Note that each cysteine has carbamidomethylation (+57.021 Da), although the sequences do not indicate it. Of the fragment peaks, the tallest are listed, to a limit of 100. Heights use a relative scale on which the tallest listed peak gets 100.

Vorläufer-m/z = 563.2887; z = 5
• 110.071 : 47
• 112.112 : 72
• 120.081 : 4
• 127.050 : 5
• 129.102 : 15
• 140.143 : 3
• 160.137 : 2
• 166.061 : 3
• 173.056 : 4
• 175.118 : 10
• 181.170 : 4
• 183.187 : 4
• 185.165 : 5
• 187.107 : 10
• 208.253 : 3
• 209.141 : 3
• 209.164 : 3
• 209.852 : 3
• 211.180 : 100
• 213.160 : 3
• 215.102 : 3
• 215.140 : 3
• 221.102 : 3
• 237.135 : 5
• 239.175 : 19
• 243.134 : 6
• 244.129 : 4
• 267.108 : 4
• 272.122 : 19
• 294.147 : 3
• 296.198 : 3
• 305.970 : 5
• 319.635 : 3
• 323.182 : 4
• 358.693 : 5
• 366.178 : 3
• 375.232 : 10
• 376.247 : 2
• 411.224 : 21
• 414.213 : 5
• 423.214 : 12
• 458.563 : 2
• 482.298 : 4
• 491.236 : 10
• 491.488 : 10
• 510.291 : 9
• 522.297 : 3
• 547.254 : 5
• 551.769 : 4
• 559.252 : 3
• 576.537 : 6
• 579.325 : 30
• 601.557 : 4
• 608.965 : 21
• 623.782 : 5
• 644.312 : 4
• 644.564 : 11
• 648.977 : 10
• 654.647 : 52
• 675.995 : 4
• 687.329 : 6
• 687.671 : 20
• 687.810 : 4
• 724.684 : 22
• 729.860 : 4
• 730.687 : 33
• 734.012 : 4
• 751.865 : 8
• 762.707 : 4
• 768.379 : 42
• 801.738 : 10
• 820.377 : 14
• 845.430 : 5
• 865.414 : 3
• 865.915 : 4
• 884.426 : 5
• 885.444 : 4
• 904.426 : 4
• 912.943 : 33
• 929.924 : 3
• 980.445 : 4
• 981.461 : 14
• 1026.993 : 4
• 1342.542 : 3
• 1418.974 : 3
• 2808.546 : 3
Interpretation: [+26.0157]-VLGDVIEVHGKHEERQDEHGFISR (80%)
Ions assigned:
175.118 → y1
375.232 → y3
522.297 → y4
579.325 → y5
358.693 → y6^2
845.430 → y7
423.214 → y7^2
687.329 → y11^2
458.563 → y11^3
751.865 → y12^2
820.377 → y13^2
547.254 → y13^3
884.426 → y14^2
912.943 → y15^2
608.965 → y15^3
981.461 → y16^2
654.647 → y16^3
687.671 → y17^3
730.687 → y18^3
768.379 → y19^3
239.175 → b2
296.198 → b3
411.224 → b4
510.291 → b5
414.213 → y7-H2O^2
904.426 → y15-NH3^2
211.180 → a2
482.298 → a5
173.056 → int GD
185.165 → int VI-CO
187.107 → int DV-CO
209.141 → int VH-CO
213.160 → int VI
215.102 → int DV
215.140 → int IE-CO
237.135 → int VH
243.134 → int IE
267.108 → int HE
272.122 → int GDV
323.182 → int HGK
366.178 → int EVH
110.071 → imm. H
120.081 → imm. F

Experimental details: The origin of the sample is Homo sapiens. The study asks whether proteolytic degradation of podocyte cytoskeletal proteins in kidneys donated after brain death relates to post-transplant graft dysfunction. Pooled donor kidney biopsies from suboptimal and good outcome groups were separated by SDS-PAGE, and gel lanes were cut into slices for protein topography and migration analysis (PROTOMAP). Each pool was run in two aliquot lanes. Experimental condition: run type: fraction series; material: kidney cortex biopsy, pooled; fraction: gel slice 20. Peptides were generated by digestion with trypsin. The instrument in this experiment was Q Exactive HF.